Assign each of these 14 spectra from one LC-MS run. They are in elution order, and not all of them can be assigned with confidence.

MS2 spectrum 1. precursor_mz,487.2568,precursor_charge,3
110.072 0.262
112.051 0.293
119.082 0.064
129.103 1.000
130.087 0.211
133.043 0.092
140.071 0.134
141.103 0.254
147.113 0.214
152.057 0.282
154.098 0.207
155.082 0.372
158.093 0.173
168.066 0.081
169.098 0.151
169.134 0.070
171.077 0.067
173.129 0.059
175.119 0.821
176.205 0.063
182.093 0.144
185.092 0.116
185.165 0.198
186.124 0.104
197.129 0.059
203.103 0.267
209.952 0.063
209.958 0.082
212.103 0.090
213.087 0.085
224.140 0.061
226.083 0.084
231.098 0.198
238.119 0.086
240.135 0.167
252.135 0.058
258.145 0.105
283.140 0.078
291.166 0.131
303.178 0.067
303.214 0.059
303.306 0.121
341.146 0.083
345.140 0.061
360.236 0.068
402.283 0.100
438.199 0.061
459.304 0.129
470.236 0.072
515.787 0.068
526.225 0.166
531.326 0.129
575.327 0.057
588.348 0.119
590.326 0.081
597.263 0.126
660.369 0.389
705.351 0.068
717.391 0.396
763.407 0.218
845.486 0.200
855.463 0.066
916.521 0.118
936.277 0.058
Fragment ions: 175.119: y1 +R; 303.214: y2 +K; 402.283: y3 +V; 531.326: y4 +E; 660.369: y5 +E; 845.486: y6 +K(+57.02); 916.521: y7 +A; 515.787: y8²⁺ +N; 158.093: y1-NH3; 182.093: b2-H2O; 283.140: b3-H2O; 526.225: b5-H2O; 597.263: b6-H2O; 345.140: internal-TEN
Rank 1: QATENAK(+57.02)EEVKR (speculative) / QATENAKEEVK(+57.02)R (speculative) / QATENAKE(+57.02)EVKR (speculative)

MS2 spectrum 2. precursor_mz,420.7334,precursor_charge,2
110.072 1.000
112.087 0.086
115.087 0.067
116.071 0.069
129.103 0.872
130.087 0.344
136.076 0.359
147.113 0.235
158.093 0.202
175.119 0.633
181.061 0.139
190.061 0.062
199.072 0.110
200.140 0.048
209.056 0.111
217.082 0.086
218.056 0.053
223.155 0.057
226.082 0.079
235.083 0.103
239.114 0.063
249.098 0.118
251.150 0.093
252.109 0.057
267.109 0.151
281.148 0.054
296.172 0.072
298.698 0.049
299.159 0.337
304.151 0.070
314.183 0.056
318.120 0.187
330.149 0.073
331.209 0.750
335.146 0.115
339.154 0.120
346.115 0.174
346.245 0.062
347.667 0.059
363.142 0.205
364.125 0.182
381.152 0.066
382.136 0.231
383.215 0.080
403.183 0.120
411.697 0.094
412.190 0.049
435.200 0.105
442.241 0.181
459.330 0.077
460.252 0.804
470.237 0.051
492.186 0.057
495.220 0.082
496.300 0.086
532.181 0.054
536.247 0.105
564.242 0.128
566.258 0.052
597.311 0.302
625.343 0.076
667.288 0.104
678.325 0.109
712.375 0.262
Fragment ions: 147.113: y1 +K; 346.245: y3 +AK; 459.330: y4 +L; 298.698: y5²⁺ +H; 382.136: b3 +DEH; 495.220: b4 +L; 566.258: b5 +A; 129.103: y1-H2O; 130.087: y1-NH3; 364.125: b3-H2O; 217.082: a2; 110.072: imm H
Rank 1: DEHLAKK (fair)

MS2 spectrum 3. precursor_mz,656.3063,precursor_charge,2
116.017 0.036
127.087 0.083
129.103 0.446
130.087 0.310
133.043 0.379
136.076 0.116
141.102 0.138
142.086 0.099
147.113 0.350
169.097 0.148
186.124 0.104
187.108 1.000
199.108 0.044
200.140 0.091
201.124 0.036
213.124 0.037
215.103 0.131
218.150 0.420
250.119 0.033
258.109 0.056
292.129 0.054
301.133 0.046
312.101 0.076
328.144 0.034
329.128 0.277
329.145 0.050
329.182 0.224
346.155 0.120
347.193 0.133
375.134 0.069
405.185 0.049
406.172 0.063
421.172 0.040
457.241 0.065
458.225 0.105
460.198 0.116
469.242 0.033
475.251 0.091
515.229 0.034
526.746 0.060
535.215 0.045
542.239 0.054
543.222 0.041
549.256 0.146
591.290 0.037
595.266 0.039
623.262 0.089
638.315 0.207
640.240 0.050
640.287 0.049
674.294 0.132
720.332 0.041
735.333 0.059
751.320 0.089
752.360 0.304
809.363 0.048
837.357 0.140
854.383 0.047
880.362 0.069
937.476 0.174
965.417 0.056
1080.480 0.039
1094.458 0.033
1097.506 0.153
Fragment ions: 147.113: y1 +K; 218.150: y2 +A; 347.193: y3 +E; 475.251: y4 +Q; 638.315: y5 +Y; 752.360: y6 +N; 937.476: y7 +K(+57.02); 469.242: y7²⁺; 1097.506: y8 +C(+57.02); 549.256: y8²⁺; 215.103: b2 +DV; 375.134: b3 +C(+57.02); 674.294: b5 +K(+57.02)N; 837.357: b6 +Y; 965.417: b7 +Q; 1094.458: b8 +E; 129.103: y1-H2O; 130.087: y1-NH3; 200.140: y2-H2O; 201.124: y2-NH3; 329.182: y3-H2O; 457.241: y4-H2O; 458.225: y4-NH3; 735.333: y6-NH3; 1080.480: y8-NH3; 542.239: b4-H2O; 543.222: b4-NH3; 187.108: a2; 809.363: a6; 258.109: internal-QE; 292.129: internal-YQ; 329.145: internal-QEA; 346.155: internal-C(+57.02)K(+57.02); 406.172: internal-NYQ; 421.172: internal-YQE; 460.198: internal-C(+57.02)K(+57.02)N; 535.215: internal-NYQE; 591.290: internal-K(+57.02)NYQ; 623.262: internal-C(+57.02)K(+57.02)NY; 133.043: imm C(cam); 136.076: imm Y
Rank 1: DVC(+57.02)K(+57.02)NYQEAK (fair)

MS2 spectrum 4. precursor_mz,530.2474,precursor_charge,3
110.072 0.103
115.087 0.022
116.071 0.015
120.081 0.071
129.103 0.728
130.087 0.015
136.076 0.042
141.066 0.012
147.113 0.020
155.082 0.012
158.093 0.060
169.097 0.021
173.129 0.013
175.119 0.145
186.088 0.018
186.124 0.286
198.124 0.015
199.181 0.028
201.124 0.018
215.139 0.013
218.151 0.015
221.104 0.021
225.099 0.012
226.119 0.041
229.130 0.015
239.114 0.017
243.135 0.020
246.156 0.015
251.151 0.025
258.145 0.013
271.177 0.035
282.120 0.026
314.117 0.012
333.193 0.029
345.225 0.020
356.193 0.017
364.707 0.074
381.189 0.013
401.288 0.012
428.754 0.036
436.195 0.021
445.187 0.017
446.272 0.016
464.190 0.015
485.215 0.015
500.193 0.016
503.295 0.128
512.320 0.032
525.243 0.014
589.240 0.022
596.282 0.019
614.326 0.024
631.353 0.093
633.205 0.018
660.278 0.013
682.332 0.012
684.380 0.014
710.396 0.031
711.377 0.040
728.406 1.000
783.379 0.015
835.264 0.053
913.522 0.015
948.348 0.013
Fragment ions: 175.119: y1 +R; 631.353: y5; 728.406: y6 +P; 364.707: y6²⁺; 428.754: y7²⁺ +K; 913.522: y8 +G; 158.093: y1-NH3; 614.326: y5-NH3; 711.377: y6-NH3; 356.193: y6-NH3²⁺; 155.082: internal-PG; 186.124: internal-GK; 120.081: imm F
Rank 1: EEC(+57.02)C(+57.02)PGKPLN(-17.03)VFR (speculative)

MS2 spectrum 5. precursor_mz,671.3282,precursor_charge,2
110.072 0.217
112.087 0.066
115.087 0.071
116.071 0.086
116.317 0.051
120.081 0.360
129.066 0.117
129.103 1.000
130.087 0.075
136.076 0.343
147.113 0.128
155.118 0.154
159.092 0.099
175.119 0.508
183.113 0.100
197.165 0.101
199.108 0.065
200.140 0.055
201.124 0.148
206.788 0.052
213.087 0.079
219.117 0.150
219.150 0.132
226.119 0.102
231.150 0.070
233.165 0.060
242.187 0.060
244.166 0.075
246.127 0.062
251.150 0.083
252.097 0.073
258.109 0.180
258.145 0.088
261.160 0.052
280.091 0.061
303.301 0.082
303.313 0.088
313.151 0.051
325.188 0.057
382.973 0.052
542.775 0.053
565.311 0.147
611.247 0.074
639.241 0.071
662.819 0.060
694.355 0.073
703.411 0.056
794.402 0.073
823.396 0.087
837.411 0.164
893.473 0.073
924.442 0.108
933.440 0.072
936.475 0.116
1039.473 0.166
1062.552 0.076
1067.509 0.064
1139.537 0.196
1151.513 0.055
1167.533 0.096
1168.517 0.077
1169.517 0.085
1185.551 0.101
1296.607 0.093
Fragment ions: no assignments
Rank 1: no confident match

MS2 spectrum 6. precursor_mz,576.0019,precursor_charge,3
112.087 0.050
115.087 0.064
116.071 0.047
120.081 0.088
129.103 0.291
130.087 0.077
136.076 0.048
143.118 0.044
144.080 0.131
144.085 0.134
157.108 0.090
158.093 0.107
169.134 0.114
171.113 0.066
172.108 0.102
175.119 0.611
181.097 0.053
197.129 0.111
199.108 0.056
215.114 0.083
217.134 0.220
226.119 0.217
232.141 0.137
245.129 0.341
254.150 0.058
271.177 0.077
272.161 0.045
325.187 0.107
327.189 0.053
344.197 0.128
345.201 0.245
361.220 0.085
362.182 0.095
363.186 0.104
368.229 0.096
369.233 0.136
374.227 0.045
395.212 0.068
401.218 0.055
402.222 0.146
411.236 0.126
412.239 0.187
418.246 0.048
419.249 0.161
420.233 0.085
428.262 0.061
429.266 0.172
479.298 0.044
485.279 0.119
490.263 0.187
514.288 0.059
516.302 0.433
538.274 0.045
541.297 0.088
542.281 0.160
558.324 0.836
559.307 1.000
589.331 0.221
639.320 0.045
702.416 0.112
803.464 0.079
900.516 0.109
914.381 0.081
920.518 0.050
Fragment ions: 589.331: y5; 702.416: y6 +I; 803.464: y7 +T; 900.516: y8 +P; 197.129: b2 +VP; 129.103: y1-H2O; 130.087: y1-NH3; 169.134: a2
Rank 1: VPKKSEGVPTILEEAK selected as M+1 (fair)

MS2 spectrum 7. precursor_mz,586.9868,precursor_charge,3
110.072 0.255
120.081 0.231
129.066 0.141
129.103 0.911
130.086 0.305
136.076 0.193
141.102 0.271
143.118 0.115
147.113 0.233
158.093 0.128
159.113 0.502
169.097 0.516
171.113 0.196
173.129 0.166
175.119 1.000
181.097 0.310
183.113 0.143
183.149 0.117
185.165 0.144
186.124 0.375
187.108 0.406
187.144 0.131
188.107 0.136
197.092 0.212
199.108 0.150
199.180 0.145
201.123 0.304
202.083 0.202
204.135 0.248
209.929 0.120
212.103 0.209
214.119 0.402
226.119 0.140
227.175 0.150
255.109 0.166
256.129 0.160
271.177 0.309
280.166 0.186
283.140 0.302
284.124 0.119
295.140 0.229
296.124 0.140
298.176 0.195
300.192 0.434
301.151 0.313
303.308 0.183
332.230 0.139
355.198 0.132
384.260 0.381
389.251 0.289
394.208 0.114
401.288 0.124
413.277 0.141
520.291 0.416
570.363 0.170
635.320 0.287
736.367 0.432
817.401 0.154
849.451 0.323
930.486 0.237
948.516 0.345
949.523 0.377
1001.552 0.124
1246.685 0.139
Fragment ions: 147.113: y1 +K; 332.230: y2 +K(+57.02); 389.251: y3 +G; 520.291: y4 +M; 635.320: y5 +D; 736.367: y6 +T; 849.451: y7 +L; 948.516: y8 +V; 214.119: b2 +VN; 301.151: b3 +S; 129.103: y1-H2O; 130.086: y1-NH3; 197.092: b2-NH3; 283.140: b3-H2O; 284.124: b3-NH3; 186.124: a2; 280.166: internal-PTV-H2O; 298.176: internal-PTV; 300.192: internal-TVV; 413.277: internal-TVVL; 949.523: y8 iso1
Rank 1: VNSVNPTVVLTDMGK(+57.02)K (fair)

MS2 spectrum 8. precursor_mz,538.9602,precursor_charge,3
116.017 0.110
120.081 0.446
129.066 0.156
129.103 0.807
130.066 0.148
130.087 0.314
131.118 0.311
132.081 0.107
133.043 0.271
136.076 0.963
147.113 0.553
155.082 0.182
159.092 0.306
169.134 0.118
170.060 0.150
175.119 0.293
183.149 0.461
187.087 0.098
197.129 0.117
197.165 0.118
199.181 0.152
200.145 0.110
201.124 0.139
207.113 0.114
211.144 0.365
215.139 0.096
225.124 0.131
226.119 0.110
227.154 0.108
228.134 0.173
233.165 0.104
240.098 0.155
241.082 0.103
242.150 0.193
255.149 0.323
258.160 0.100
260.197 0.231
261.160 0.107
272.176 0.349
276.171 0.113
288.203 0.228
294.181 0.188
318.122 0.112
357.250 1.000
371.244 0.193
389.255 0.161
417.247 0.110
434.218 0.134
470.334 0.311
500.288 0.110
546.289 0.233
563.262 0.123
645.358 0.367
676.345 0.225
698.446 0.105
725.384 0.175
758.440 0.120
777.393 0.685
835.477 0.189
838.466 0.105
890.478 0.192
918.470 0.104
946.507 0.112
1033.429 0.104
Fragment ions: 147.113: y1 +K; 260.197: y2 +L; 357.250: y3 +P; 470.334: y4 +L; 698.446: y6 +DI; 276.171: b2 +KF; 389.255: b3 +L; 500.288: b4 +E(-18.01); 129.103: y1-H2O; 130.087: y1-NH3; 227.154: y4-NH3²⁺; 258.160: b2-H2O; 371.244: b3-H2O; 120.081: imm F; 133.043: imm C(cam)
Rank 1: KFLE(-18.01)QEC(+57.02)DILPLK (fair) / KFLEQE(-18.01)C(+57.02)DILPLK (speculative)

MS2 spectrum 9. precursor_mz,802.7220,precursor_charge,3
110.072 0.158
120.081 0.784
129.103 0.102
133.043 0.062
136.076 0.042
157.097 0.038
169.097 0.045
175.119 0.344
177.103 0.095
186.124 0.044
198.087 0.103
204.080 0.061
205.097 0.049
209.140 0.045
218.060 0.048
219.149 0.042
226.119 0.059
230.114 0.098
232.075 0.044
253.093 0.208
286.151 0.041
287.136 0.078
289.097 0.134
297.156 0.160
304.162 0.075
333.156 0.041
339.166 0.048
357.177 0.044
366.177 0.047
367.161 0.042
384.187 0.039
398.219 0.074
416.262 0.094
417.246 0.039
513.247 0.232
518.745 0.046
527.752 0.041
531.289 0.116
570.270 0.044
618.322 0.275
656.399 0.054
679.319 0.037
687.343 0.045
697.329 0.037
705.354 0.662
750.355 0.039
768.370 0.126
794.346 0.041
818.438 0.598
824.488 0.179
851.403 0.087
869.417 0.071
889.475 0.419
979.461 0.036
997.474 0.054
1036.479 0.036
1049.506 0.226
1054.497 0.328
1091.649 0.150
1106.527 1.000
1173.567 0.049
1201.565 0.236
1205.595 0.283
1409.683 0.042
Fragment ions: 175.119: y1 +R; 304.162: y2 +Q(+0.98); 417.246: y3 +I; 531.289: y4 +N; 618.322: y5 +S; 705.354: y6 +S; 818.438: y7 +L; 889.475: y8 +A; 1049.506: y9 +C(+57.02); 1106.527: y10 +G; 1205.595: y11 +V; 1409.683: y13 +GF; 398.219: b3 +FLH; 513.247: b4 +D; 697.329: b6 +PS; 768.370: b7 +A; 869.417: b8 +T; 997.474: b9 +Q; 1054.497: b10 +G; 527.752: b10²⁺; 1201.565: b11 +F; 851.403: b16²⁺; 286.151: y2-H2O; 287.136: y2-NH3; 687.343: y6-H2O; 750.355: b7-H2O; 979.461: b9-H2O; 1036.479: b10-H2O; 518.745: b10-H2O²⁺; 1173.567: a11; 129.103: internal-VG-CO; 157.097: internal-VG; 177.103: internal-GF-CO; 204.080: internal-C(+57.02)A-CO; 205.097: internal-GF; 218.060: internal-GC(+57.02); 230.114: internal-TQ; 232.075: internal-C(+57.02)A; 253.093: internal-HD; 289.097: internal-GC(+57.02)A; 333.156: internal-QGF; 357.177: internal-NIQ(+0.98); 366.177: internal-LHD; 110.072: imm H; 120.081: imm F; 133.043: imm C(cam)
Rank 1: FLHDPSATQGFVGC(+57.02)ALSSNIQ(+0.98)R (fair) / FLHDPSATQGFVGC(+57.02)ALSSN(+0.98)IQR (speculative)

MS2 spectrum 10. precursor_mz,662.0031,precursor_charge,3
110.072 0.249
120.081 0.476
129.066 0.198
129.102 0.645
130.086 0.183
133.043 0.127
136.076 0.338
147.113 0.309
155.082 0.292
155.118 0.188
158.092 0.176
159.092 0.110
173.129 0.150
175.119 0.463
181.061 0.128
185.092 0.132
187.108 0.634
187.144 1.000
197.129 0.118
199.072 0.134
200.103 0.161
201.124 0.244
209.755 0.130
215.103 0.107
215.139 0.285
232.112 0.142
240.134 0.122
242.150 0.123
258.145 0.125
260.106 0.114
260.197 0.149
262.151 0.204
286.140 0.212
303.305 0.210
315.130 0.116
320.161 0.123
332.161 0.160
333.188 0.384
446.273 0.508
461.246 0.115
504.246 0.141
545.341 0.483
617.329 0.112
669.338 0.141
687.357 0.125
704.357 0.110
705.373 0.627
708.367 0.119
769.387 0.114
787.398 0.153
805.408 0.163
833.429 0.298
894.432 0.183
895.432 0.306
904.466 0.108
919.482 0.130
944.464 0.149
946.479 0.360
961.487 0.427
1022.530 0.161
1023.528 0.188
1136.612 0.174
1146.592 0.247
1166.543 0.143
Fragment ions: 175.119: y1 +R; 262.151: y2 +S; 333.188: y3 +A; 446.273: y4 +I; 545.341: y5 +V; 705.373: y6 +C(+57.02); 833.429: y7 +Q; 904.466: y8 +A; 961.487: y9 +G; 129.066: b1 +(+57.02)-A; 260.106: b2 +M; 1023.528: b9; 158.092: y1-NH3; 687.357: y6-H2O; 944.464: y9-NH3; 232.112: a2; 242.150: internal-LGA; 120.081: imm F; 133.043: imm C(cam)
Rank 1: (+57.02)-AMTTFLSTLGAQC(+57.02)VIASR (fair) / AM(+57.02)TTFLSTLGAQC(+57.02)VIASR (speculative)

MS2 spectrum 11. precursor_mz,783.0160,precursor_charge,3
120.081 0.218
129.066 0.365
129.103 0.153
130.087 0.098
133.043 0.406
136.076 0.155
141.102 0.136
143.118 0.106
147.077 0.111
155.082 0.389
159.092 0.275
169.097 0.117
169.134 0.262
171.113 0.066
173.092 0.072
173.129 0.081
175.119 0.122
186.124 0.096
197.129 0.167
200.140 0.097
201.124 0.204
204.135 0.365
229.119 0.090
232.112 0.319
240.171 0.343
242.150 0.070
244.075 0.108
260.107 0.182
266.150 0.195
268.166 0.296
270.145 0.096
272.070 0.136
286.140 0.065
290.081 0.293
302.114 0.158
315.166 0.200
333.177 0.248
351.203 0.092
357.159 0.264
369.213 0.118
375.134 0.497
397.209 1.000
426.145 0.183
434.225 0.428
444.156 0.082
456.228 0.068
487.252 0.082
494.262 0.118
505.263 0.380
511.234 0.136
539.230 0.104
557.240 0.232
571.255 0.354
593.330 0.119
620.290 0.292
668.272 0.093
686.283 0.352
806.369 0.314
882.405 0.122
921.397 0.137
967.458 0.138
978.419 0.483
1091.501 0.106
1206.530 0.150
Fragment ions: 333.177: y2 +E(+57.02)K; 434.225: y3 +T; 505.263: y4 +A; 620.290: y5 +D; 806.369: y6 +W; 921.397: y7 +D; 978.419: y8 +G; 1091.501: y9 +L; 1206.530: y10 +D; 290.081: b2 +EC(+57.02); 444.156: b4 +PG; 557.240: b5 +I; 686.283: b6 +E; 882.405: b8 +PV; 129.103: y1-H2O; 130.087: y1-NH3; 315.166: y2-H2O; 487.252: y4-H2O; 272.070: b2-H2O; 426.145: b4-H2O; 539.230: b5-H2O; 668.272: b6-H2O; 268.166: internal-PGI; 286.140: internal-DLG; 357.159: internal-PVC(+57.02); 375.134: internal-C(+57.02)VD; 397.209: internal-PGIE; 456.228: internal-PVC(+57.02)V; 494.262: internal-PGIEP; 571.255: internal-PVC(+57.02)VD; 593.330: internal-PGIEPV; 133.043: imm C(cam); 159.092: imm W
Rank 1: EC(+57.02)PGIEPVC(+57.02)VDLGDWDATE(+57.02)K (tentative) / EC(+57.02)PGIEPVC(+57.02)VDLGDWDATEK(+57.02) (speculative)

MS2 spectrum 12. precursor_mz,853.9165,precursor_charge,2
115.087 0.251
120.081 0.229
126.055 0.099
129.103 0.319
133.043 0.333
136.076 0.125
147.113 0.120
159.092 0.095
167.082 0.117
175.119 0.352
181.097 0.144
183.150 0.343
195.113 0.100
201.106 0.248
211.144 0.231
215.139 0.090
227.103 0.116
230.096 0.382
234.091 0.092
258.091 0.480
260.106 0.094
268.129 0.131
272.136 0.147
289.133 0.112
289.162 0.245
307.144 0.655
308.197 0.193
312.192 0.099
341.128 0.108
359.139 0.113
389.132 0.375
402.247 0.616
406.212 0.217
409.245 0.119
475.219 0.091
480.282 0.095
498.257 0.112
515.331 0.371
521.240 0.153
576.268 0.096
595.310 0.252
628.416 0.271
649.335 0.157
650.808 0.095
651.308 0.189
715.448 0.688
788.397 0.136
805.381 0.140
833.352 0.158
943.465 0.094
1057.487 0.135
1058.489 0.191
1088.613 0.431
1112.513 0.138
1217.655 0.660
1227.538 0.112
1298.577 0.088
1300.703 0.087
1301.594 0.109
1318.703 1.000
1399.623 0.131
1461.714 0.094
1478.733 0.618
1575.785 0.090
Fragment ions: 175.119: y1 +R; 289.162: y2 +N; 402.247: y3 +L; 515.331: y4 +I; 628.416: y5 +L; 715.448: y6 +S; 1088.613: y9 +D(-18.01)YL; 1217.655: y10 +E; 1318.703: y11 +T; 1478.733: y12 +C(+57.02); 1575.785: y13 +P; 788.397: y13²⁺; 389.132: b3 +MPC(+57.02); 272.136: y2-NH3; 1300.703: y11-H2O; 1461.714: y12-NH3; 201.106: a2; 230.096: internal-PC(+57.02)-CO; 258.091: internal-PC(+57.02); 341.128: internal-PC(+57.02)T-H2O; 359.139: internal-PC(+57.02)T; 133.043: imm C(cam); 136.076: imm Y
Rank 1: MPC(+57.02)TED(-18.01)YLSLILNR (good)
Share of listed intensity explained: 55%; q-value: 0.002; Order taken from the database: D6-L8

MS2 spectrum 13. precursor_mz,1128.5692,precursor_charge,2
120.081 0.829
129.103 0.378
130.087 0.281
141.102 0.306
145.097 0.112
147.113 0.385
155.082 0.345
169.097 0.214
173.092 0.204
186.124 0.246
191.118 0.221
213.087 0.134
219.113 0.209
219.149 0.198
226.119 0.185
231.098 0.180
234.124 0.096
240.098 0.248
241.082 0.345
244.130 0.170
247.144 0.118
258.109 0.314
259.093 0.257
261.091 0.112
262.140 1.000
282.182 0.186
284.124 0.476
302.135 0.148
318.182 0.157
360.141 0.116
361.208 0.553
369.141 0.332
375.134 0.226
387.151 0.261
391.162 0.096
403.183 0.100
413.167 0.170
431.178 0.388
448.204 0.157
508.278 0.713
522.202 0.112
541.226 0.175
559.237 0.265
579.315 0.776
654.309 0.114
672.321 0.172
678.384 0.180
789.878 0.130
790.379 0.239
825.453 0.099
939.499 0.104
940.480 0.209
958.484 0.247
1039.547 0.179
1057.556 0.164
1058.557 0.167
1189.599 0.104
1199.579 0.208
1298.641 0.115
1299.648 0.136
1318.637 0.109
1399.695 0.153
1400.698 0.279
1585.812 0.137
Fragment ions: 147.113: y1 +K; 262.140: y2 +D; 361.208: y3 +V; 508.278: y4 +F; 579.315: y5 +A; 678.384: y6 +V; 825.453: y7 +F; 939.499: y8 +N; 1199.579: y10 +ME; 1298.641: y11 +V; 1399.695: y12 +T; 173.092: b2 +AT; 302.135: b3 +E; 431.178: b4 +E; 559.237: b5 +Q; 672.321: b6 +L; 958.484: b8 +K(+57.02)T; 1057.556: b9 +V; 789.878: b13²⁺; 129.103: y1-H2O; 130.087: y1-NH3; 244.130: y2-H2O; 155.082: b2-H2O; 284.124: b3-H2O; 413.167: b4-H2O; 541.226: b5-H2O; 654.309: b6-H2O; 940.480: b8-H2O; 1039.547: b9-H2O; 145.097: a2; 403.183: a4; 191.118: internal-AF-CO; 213.087: internal-TE-H2O; 219.113: internal-AF; 219.149: internal-FV-CO; 231.098: internal-TE; 240.098: internal-EQ-H2O; 241.082: internal-EE-H2O; 247.144: internal-FV; 258.109: internal-EQ; 259.093: internal-EE; 261.091: internal-ME; 318.182: internal-FVA; 360.141: internal-TEE; 369.141: internal-EEQ-H2O; 375.134: internal-MEN; 387.151: internal-EEQ; 391.162: internal-ENF; 522.202: internal-MENF; 120.081: imm F; 790.379: b13²⁺ iso1; 1058.557: b9 iso1; 1299.648: y11 iso1
Rank 1: ATEEQLK(+57.02)TVMENFVAFVDK (good)
Share of listed intensity explained: 87%; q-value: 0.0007; Order taken from the database: A1-T2, M10-E11

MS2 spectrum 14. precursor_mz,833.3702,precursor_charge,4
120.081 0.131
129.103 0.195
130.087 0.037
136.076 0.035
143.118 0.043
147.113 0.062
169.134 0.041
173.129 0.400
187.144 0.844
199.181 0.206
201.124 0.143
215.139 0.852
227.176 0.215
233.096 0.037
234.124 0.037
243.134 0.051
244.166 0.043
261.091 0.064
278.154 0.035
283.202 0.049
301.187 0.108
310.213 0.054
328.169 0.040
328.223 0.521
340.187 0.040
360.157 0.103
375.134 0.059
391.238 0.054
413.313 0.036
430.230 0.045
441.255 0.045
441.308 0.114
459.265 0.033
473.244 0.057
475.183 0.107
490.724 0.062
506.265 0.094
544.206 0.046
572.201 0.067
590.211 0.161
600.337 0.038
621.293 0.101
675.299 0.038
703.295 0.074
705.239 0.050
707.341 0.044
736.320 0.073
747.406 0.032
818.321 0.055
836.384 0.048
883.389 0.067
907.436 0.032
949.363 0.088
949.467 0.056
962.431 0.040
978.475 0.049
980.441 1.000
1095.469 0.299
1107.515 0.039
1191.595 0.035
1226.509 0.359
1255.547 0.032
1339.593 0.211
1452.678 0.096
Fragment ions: 147.113: y1 +K; 244.166: y2 +P; 301.187: y3 +G; 430.230: y4 +E; 600.337: y6 +AV; 747.406: y7 +F; 907.436: y8 +C(+57.02); 978.475: y9 +A; 1107.515: y10 +E; 1255.547: y22²⁺; 201.124: b2 +TV; 129.103: y1-H2O; 130.087: y1-NH3; 173.129: a2; 120.081: imm F
Rank 1: TVMENFVAFVDKC(+57.02)C(+57.02)AADDKEAC(+57.02)FAVEGPK with a sodium ion in place of a proton (+21.982 Da); the site is not settled (tentative)

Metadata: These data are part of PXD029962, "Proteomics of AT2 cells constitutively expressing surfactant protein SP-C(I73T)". Taxonomy: Mus musculus. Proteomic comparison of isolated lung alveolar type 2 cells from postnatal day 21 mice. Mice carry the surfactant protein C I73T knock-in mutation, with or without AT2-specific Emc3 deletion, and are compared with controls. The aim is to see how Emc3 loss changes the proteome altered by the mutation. The digesting enzyme was trypsin. Tandem mass spectra were obtained on Q Exactive HF by means of HCD fragmentation.